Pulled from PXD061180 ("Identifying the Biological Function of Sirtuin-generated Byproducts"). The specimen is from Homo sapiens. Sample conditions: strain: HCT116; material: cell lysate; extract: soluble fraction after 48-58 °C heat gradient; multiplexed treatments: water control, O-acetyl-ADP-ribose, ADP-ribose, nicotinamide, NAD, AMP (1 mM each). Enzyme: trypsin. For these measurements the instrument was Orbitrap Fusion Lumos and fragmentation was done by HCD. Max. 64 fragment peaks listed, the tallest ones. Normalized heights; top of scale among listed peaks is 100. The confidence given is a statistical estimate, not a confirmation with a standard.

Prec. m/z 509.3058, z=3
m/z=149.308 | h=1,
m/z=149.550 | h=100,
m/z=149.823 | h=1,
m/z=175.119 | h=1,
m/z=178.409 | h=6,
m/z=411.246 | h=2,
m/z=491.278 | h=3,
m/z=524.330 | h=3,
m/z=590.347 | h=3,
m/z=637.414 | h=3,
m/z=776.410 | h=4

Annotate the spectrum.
{"175.119": "y1", "411.246": "y3", "491.278": "b2", "524.330": "y4", "590.347": "b3", "637.414": "y5", "776.410": "b5"}

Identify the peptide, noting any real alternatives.
#1 [TMTpro]-DAVEGILIVHR (prob. 0.90)